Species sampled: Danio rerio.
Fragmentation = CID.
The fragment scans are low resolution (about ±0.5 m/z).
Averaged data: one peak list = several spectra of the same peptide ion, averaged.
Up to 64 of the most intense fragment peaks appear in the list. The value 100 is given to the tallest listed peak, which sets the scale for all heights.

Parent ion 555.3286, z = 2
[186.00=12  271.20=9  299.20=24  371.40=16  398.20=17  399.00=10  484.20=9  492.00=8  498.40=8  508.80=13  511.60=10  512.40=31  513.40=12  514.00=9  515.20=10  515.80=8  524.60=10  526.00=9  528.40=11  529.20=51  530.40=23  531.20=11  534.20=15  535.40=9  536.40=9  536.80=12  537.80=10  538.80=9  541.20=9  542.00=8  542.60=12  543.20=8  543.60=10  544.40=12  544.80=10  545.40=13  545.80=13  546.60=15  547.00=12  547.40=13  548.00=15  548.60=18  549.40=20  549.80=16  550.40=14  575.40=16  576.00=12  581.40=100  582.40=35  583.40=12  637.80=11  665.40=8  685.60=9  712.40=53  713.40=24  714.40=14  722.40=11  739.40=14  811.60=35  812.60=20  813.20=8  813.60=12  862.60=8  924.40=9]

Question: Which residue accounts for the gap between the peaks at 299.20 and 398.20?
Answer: Taking the difference yields 99.00, in agreement with valine (V), residue mass 99.07.

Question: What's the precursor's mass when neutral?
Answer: From (m/z − 1.00728) × 2 we get 1108.643 Da.

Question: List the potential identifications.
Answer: ANIVMPLPVR - 99%

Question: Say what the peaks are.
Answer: 186.00 -> b2, 271.20 -> a3, 299.20 -> b3, 398.20 -> b4, 484.20 -> y4, 529.20 -> b5, 546.60 -> p-H2O 2+, 581.40 -> y5, 582.40 -> y5 iso1, 712.40 -> y6, 713.40 -> y6 iso1, 722.40 -> b7-NH3, 739.40 -> b7, 811.60 -> y7, 812.60 -> y7 iso1

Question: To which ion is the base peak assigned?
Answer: The signal at m/z 581.40 corresponds to y5, namely the last 5 residues (PLPVR), charge 1+.

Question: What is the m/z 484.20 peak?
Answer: m/z 484.20 is assigned as y4, that is, the last 4 residues (LPVR), charge 1+.